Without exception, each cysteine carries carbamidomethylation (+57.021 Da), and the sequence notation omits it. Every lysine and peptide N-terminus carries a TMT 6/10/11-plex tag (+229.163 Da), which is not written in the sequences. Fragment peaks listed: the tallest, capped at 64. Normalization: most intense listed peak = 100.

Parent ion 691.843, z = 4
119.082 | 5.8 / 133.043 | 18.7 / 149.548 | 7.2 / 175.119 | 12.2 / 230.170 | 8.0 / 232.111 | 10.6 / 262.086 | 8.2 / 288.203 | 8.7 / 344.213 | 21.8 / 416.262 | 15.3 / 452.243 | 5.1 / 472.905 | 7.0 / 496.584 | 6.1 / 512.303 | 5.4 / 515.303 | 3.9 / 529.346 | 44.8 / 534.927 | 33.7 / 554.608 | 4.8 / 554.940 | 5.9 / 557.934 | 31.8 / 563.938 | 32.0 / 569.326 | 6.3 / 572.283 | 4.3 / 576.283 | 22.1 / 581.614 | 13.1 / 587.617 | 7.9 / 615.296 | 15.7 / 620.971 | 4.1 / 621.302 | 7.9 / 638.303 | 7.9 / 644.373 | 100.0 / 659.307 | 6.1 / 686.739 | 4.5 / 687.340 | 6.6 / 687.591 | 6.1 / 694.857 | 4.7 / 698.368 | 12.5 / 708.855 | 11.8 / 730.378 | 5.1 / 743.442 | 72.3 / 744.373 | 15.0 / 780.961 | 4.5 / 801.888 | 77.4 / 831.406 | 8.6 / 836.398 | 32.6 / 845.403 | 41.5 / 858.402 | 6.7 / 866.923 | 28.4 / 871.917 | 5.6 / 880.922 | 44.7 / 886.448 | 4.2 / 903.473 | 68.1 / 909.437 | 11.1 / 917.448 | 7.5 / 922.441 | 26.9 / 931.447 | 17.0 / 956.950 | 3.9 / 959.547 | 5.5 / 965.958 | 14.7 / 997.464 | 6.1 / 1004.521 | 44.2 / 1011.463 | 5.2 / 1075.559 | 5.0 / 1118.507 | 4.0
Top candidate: NPAGECHRPPAADSATCVDLQLR (0.99)
Elemental formula: C111[13C]4H187N36[15N]O38S2
Bonds covered: 18 of 22
Protein match: Carboxypeptidase Z (CPZ, Q66K79)
Position in protein: 27-49
Protein's organism: Homo sapiens
Fragment assignments:
133.043  immonium C(cam)
175.119  y1
230.170  whole tag
262.086  int TC
288.203  y2
344.213  b1
416.262  y3
452.243  y7(2+)
472.905  b11(3+)
496.584  b12(3+)
512.303  b3
529.346  y4
534.927  b13(3+)
563.938  b14(3+)
569.326  b4
576.283  b8(2+)
587.617  b15(3+)
621.302  b16(3+)
644.373  y5
687.340  parent-H2O(4+)
687.591  parent-NH3(4+)
698.368  b5
708.855  b11(2+)
743.442  y6
744.373  b12(2+)
801.888  b13(2+)
836.398  b14-H2O(2+)
845.403  b14(2+)
858.402  b6
871.917  b15-H2O(2+)
880.922  b15(2+)
886.448  y7-NH3
903.473  y7
922.441  b16-H2O(2+)
931.447  b16(2+)
1004.521  y8
1011.463  b17(2+)
1075.559  y9
1118.507  b19(2+)

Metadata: The sample comes from Homo sapiens. The sample: material: sperm from semen; clinical group: normal. Protease: trypsin. Spectra from Orbitrap Fusion, fragmentation method HCD.